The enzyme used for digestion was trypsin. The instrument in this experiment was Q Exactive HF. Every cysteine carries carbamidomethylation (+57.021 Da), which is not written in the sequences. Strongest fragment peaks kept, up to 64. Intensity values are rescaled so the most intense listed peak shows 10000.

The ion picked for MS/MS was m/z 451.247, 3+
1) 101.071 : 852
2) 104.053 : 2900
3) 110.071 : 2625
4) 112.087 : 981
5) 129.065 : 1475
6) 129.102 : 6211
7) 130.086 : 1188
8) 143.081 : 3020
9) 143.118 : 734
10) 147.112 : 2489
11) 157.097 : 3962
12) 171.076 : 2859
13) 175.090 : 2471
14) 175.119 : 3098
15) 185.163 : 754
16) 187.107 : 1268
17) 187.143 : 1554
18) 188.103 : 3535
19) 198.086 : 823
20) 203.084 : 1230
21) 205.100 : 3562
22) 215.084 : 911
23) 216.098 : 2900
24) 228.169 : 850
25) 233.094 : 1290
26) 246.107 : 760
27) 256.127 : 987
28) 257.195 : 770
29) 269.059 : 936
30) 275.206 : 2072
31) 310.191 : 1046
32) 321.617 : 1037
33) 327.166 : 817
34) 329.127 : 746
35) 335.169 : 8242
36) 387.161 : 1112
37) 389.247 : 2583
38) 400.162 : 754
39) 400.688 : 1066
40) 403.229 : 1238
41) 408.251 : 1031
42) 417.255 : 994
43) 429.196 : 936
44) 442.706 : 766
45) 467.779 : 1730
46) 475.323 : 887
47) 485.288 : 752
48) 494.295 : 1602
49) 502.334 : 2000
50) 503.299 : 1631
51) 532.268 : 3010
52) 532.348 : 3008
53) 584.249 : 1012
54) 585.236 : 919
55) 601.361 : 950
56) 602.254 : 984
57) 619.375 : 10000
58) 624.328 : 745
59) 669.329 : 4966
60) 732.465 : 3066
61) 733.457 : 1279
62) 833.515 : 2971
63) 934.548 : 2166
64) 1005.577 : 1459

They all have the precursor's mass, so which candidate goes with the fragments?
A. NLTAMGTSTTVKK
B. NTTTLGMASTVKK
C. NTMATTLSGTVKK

C - NTMATTLSGTVKK. Compare the matched b and y ions: 3 for A, 6 for B and 14 for C.

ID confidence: very strong
Assigned peaks: y1 147.112 | y2 275.206 | y4 475.323 | y5 532.348 | y6 619.375 | y6(2+) 310.191 | y7 732.465 | y8 833.515 | y8(2+) 417.255 | y9 934.548 | y9(2+) 467.779 | y10 1005.577 | y10(2+) 503.299 | b2 216.098 | y1-H2O 129.102 | y1-NH3 130.086 | y2-H2O 257.195 | y6-H2O 601.361 | y8-H2O(2+) 408.251 | y10-H2O(2+) 494.295 | b2-H2O 198.086 | b3-H2O 329.127 | b4-H2O 400.162 | b6-H2O 602.254 | a2 188.103 | int. MA-CO 175.090 | int. MA 203.084 | int. TM-CO 205.100 | int. TM-H2O 215.084 | int. VK 228.169 | int. TM 233.094 | int. SGT 246.107 | immonium M 104.053